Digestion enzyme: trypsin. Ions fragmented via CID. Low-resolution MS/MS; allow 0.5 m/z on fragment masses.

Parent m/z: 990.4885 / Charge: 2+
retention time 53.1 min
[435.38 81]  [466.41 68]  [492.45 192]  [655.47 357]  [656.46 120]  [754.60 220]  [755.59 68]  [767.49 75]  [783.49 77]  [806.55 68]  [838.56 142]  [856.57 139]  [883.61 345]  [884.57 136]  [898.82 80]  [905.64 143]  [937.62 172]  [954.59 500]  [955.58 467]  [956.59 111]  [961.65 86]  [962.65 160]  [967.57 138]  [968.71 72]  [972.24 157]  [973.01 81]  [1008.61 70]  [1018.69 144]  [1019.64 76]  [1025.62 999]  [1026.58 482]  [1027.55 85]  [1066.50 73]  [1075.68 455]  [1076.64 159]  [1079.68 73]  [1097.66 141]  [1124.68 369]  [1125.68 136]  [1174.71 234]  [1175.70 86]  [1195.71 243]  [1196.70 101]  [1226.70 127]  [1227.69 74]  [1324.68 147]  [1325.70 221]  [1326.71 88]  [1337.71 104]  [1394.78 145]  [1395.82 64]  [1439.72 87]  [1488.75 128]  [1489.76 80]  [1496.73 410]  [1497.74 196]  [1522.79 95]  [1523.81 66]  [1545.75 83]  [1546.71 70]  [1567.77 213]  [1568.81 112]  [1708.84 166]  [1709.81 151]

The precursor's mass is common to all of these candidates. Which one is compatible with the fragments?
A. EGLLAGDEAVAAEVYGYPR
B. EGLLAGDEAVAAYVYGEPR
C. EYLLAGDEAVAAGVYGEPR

A fits best.

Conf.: confident
Peak identities: 435.38 = y3; 466.41 = b5-H2O; 492.45 = y4; 655.47 = y5; 754.60 = y6; 755.59 = y6 13C; 767.49 = b8-H2O; 838.56 = b9-H2O; 856.57 = b9; 883.61 = y7; 884.57 = y7 13C; 937.62 = b10-H2O or y8-NH3; 954.59 = y8; 1025.62 = y9; 1079.68 = b12-H2O; 1097.66 = b12; 1124.68 = y10; 1125.68 = y10 13C; 1195.71 = y11; 1196.70 = y11 13C; 1226.70 = b13; 1227.69 = b13 13C; 1324.68 = y12; 1325.70 = b14; 1326.71 = b14 13C; 1439.72 = y13; 1488.75 = b15; 1489.76 = b15 13C; 1496.73 = y14; 1497.74 = y14 13C; 1545.75 = b16; 1546.71 = b16 13C; 1567.77 = y15; 1568.81 = y15 13C; 1708.84 = b17; 1709.81 = b17 13C